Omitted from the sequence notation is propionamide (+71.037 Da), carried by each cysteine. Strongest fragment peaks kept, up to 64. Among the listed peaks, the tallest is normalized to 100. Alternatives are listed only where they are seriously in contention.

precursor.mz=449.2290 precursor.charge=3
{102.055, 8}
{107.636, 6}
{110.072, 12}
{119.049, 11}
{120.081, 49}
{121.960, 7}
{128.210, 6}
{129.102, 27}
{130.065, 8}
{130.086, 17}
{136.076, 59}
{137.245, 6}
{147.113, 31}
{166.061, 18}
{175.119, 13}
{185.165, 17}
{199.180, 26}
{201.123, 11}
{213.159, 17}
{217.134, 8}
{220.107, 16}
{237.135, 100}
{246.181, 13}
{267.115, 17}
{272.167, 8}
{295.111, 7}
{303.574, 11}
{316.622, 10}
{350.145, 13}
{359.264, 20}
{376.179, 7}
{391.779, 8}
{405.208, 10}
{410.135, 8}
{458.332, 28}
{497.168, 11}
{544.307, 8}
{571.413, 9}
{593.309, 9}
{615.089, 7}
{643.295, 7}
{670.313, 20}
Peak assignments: 147.113 is y1 | 246.181 is y2 | 359.264 is y3 | 458.332 is y4 | 571.413 is y5 | 295.111 is b2 | 410.135 is b3 | 497.168 is b4 | 129.102 is y1-H2O | 130.086 is y1-NH3 | 267.115 is a2 | 136.076 is immonium Y
Candidates, best first:
1. YMDSYDIVLVK [0.99]
Mods: none
Precursor mass error: +1.2 ppm
Bonds covered: 8 of 10
Precursor neutral mass: 1344.665 Da
Order not fixed by the main ion series: Y1-M2, Y5-D6

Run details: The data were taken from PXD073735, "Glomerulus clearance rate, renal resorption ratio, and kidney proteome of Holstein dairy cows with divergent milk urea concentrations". Sample source (organism): Bos taurus. Conditions of this sample: strain: German Holstein; material: kidney cortex and medulla; medium: total mixed ration, 15% crude protein. Digestion: trypsin. Instrument for these spectra: Q Exactive HF.